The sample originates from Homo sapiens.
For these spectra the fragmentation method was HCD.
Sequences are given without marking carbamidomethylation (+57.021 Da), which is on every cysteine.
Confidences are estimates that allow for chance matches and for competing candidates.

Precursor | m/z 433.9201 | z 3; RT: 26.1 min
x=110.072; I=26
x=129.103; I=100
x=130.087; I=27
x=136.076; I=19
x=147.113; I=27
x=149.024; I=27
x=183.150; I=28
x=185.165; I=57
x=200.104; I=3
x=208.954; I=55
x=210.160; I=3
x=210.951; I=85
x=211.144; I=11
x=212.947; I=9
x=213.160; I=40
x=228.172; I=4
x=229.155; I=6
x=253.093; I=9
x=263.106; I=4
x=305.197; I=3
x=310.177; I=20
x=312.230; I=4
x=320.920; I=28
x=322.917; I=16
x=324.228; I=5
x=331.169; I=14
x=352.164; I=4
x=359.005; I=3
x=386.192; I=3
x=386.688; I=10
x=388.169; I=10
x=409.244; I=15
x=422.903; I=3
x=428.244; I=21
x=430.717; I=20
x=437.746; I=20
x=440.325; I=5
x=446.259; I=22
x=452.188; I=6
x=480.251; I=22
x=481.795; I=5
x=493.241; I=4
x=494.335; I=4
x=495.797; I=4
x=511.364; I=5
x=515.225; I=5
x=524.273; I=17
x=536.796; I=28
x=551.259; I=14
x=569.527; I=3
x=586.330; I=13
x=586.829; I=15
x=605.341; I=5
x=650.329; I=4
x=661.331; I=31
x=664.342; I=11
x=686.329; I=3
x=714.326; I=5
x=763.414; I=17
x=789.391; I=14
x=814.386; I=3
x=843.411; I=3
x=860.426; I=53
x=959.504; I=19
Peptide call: KVLVAQHDVYK 0.99
PTMs: none | Molecular formula: C60H98N16O16 | Explained intensity: 68% | Backbone bonds with an ion: 10 of 10 | Protein match: Electron transfer flavoprotein subunit alpha, mitochondrial (ETFA, P13804) | Residues: 75-85 | Organism: Homo sapiens | Measured neutral mass: 1298.738 Da | Order not shown by the fragments: none
Fragment ions:
x=110.072; I=26; label=Imm-H
x=129.103; I=100; label=y1-H2O
x=130.087; I=27; label=y1-NH3
x=136.076; I=19; label=Imm-Y
x=147.113; I=27; label=y1
x=149.024; I=27; label=?
x=183.150; I=28; label=?
x=185.165; I=57; label=int VL-CO
x=200.104; I=3; label=int AQ
x=208.954; I=55; label=?
x=210.160; I=3; label=b2-H2O
x=210.951; I=85; label=?
x=211.144; I=11; label=b2-NH3
x=212.947; I=9; label=?
x=213.160; I=40; label=int VL
x=228.172; I=4; label=b2
x=229.155; I=6; label=?
x=253.093; I=9; label=int HD
x=263.106; I=4; label=?
x=305.197; I=3; label=?
x=310.177; I=20; label=y2
x=312.230; I=4; label=int VLV
x=320.920; I=28; label=?
x=322.917; I=16; label=?
x=324.228; I=5; label=b3-NH3
x=331.169; I=14; label=y5++
x=352.164; I=4; label=int HDV
x=359.005; I=3; label=?
x=386.192; I=3; label=y6-H2O++
x=386.688; I=10; label=y6-NH3++
x=388.169; I=10; label=?
x=409.244; I=15; label=y3
x=422.903; I=3; label=?
x=428.244; I=21; label=parent-NH3+++
x=430.717; I=20; label=y7++
x=437.746; I=20; label=b8-NH3++
x=440.325; I=5; label=b4
x=446.259; I=22; label=b8++
x=452.188; I=6; label=int AQHD
x=480.251; I=22; label=y8++
x=481.795; I=5; label=?
x=493.241; I=4; label=?
x=494.335; I=4; label=b5-NH3
x=495.797; I=4; label=b9++
x=511.364; I=5; label=b5
x=515.225; I=5; label=int HDVY
x=524.273; I=17; label=y4
x=536.796; I=28; label=y9++
x=551.259; I=14; label=?
x=569.527; I=3; label=?
x=586.330; I=13; label=y10++
x=586.829; I=15; label=y10++ 13C
x=605.341; I=5; label=?
x=650.329; I=4; label=?
x=661.331; I=31; label=y5
x=664.342; I=11; label=?
x=686.329; I=3; label=?
x=714.326; I=5; label=?
x=763.414; I=17; label=?
x=789.391; I=14; label=y6
x=814.386; I=3; label=?
x=843.411; I=3; label=y7-NH3
x=860.426; I=53; label=y7
x=959.504; I=19; label=y8